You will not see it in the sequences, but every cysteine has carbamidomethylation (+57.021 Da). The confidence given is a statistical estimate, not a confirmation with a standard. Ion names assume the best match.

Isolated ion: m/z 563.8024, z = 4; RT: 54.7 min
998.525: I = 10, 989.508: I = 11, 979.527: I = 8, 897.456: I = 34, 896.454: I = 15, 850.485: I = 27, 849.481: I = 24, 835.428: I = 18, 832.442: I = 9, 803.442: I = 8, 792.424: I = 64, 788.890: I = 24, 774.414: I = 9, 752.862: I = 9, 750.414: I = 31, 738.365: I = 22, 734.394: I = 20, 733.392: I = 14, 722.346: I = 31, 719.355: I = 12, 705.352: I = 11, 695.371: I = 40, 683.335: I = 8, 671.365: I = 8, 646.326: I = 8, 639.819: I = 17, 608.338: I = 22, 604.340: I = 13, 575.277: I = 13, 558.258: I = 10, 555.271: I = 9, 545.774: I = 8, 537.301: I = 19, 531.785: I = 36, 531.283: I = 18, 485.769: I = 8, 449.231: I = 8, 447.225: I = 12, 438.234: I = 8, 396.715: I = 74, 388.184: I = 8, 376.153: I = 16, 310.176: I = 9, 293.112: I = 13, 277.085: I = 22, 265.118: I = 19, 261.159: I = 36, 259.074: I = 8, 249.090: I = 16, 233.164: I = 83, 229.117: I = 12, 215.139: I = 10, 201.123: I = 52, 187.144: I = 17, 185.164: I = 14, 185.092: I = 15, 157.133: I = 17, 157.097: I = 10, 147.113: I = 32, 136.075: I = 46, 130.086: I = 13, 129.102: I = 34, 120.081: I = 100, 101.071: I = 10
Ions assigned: 147.113 y1, 310.176 y2, 438.234 y3, 608.338 y5, 695.371 y6, 792.424 y7, 396.715 y7++, 261.159 b2, 447.225 b4, 129.102 y1-H2O, 130.086 y1-NH3, 774.414 y7-H2O, 671.365 b13-H2O++, 233.164 a2, 157.097 int GV, 185.092 int PS, 201.123 int VT, 101.071 immonium Q, 120.081 immonium F, 136.075 immonium Y
Possible identities:
  FLADNKGKEGVVTTPSGLQYK - 90%
Formula: C101H162N26O32 | Error: -1.9 ppm | Bonds covered: 8 of 20 | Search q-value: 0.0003 | Residues whose order the peaks leave open: F1-L2, A3-D4, N5-T14, G17-L18

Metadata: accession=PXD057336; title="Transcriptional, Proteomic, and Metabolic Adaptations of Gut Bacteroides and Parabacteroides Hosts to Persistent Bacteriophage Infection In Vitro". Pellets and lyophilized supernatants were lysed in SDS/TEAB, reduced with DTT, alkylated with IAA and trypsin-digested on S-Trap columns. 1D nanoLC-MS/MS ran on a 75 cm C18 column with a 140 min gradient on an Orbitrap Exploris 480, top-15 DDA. Digestion enzyme: trypsin. Note that the data were acquired on Orbitrap Exploris 480 with HCD fragmentation.